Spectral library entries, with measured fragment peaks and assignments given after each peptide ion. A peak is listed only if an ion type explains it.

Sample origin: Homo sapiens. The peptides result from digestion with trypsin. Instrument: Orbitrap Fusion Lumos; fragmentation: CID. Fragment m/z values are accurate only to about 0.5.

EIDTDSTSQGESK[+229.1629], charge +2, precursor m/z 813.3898
376.2   31 y1+
445.2   8 y2-H2O+
463.2   80 y2+
556.2   12 b5-H2O+
574.3   14 b5+
592.2   26 y3+
634.9   9 y10++
643.2   13 b6-H2O+
649.3   100 y4+
650.5   16 y4+ isotope
692.4   10 y11++
744.2   12 b7-H2O+
760.3   11 y5-NH3+
777.4   49 y5+
804.4   30 parent-H2O++
849.5   11 b8+
864.4   69 y6+
865.4   12 y6+ isotope
959.4   24 b9-H2O+
965.5   22 y7+
977.4   18 b9+
1052.6   41 y8+
1145.4   13 b11-H2O+
1163.5   23 b11+
1164.4   10 b11+ isotope
1167.6   25 y9+
Estimated confidence: 0.99

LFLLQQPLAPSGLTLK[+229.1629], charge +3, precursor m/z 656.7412
295.8   5 y3++
374.3   5 b3+
376.3   83 y1+
377.3   18 y1+ isotope
473.1   100 y7++
487.3   6 b4+
489.4   44 y2+
490.4   13 y2+ isotope
508.6   24 y8++
590.4   29 y3+
591.5   11 y3+ isotope
604.7   36 b11++ or y10-H2O++
613.6   57 y10++
615.4   14 b5+
677.6   12 y11++
690.3   23 b13++
740.8   36 b14++
743.5   27 b6+
744.5   17 b6+ isotope
797.3   27 b15++
953.6   9 b8+
1024.7   36 b9+
Estimated confidence: 0.99

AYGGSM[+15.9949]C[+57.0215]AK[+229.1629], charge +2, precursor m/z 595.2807
235.1   6 b2+
376.3   57 y1+
377.7   16 y4++
408.1   5 a5+
421.3   11 y5++
447.3   39 y2+
449.8   17 y6++
478.3   100 y7++
559.8   31 y8++
583.2   12 b6+
586.2   39 parent-H2O++
607.3   41 y3+
608.3   6 y3+ isotope
725.3   6 b7-H2O+
754.4   21 y4+
796.2   11 b8-H2O+
814.3   8 b8+
841.3   7 y5+
955.4   17 y7+
Estimated confidence: 0.99

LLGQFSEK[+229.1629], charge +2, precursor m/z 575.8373
199.1   14 a2+
227.2   16 b2+
376.3   66 y1+
377.3   6 y1+ isotope
412.2   25 b4+
425.4   19 y5-H2O++
434.2   6 y5++
462.8   25 y6++
505.3   36 y2+
506.2   6 y2+ isotope
519.3   16 y7++
531.3   15 a5+
542.3   11 b5-NH3+
559.3   42 b5+
560.2   8 b5+ isotope
566.9   33 parent-H2O++
592.4   100 y3+
593.3   15 y3+ isotope
628.4   6 b6-H2O+
646.4   7 b6+
739.4   98 y4+
740.4   25 y4+ isotope
757.3   6 b7-H2O+
775.4   11 b7+
924.5   41 y6+
925.5   12 y6+ isotope
Estimated confidence: 0.99

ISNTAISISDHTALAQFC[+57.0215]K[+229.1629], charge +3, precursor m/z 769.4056
376.3   27 y1+
406.2   17 y4++
487.2   10 b5+
536.3   100 y2+
537.3   11 y2+ isotope
647.5   12 b13-H2O++
656.4   12 b13++
683.4   85 y3+
684.4   14 y3+ isotope
739.5   25 b15-H2O++
748.5   40 b15++
754.0   30 y11++
794.4   11 y4-NH3+
803.6   26 b16-H2O++
810.5   17 y12++
811.5   50 y4+
812.5   83 b16++
854.1   68 y13++
877.2   38 b17-H2O++
882.5   20 y5+
886.1   95 b17++
910.6   74 y14++
946.2   23 y15++
965.8   18 b18++
1311.7   16 b13+
1424.8   19 b14+
1495.8   11 b15+
Estimated confidence: 0.99